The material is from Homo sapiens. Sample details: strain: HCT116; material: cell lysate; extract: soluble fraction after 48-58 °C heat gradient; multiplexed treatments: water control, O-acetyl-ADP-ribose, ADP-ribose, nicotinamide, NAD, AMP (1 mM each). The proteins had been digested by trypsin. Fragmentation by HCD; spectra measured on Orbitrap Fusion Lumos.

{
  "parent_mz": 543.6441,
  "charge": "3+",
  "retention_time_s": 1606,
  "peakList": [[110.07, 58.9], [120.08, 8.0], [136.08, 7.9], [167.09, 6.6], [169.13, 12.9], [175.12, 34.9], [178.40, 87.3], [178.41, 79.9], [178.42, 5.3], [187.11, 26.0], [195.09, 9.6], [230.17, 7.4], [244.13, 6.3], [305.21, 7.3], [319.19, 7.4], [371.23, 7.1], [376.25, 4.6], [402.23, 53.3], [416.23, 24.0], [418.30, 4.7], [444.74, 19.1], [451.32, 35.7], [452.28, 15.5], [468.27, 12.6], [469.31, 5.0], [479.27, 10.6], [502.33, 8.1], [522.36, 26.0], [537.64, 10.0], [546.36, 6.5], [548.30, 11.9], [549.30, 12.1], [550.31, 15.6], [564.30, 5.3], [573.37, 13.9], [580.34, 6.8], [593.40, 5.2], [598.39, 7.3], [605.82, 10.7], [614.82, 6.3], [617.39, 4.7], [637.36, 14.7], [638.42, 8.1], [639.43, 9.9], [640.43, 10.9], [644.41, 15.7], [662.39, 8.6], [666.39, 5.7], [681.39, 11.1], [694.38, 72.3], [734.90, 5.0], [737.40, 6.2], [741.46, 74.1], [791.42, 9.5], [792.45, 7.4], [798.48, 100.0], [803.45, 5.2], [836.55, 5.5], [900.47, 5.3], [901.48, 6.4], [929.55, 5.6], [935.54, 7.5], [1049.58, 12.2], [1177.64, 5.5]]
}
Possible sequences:
1) [TMTpro]-FQGGHGPAATLLR (firm)
Modifications: a TMTpro tag on the N-terminus; Chemical formula: C67[13C]7H118N20[15N]2O19; Calculated monoisotopic mass: 1627.9119 Da; Error: -0.9 ppm; Backbone bonds with an ion: 11 of 12; From protein: Receptor-interacting serine/threonine-protein kinase 4 (RIPK4, P57078); Protein positions: 816-828; Protein's organism: Homo sapiens; Observed mass: 1627.910 Da
What each peak is: y1 +R 175.12 | y4 +TLL 502.33 | y5 +A 573.37 | y6 +A 644.41 | y7 +P 741.46 | y7^2+ 371.23 | y8 +G 798.48 | y9 +H 935.54 | y9^2+ 468.27 | y11 +GG 1049.58 | y12 +Q 1177.64 | b1 +[TMTpro]-F 452.28 | b2 +Q 580.34 | b3 +G 637.36 | b4 +G 694.38 | b5^2+ +H 416.23 | b6^2+ +G 444.74 | b9^2+ +PAA 564.30 | b10^2+ +T 614.82 | b10-H2O^2+ 605.82 | a4 666.39 | prec-H2O^3+ 537.64 | GH-CO internal 167.09 | GH internal 195.09 | AAT internal 244.13 | immonium H 110.07 | immonium F 120.08 | whole tag 305.21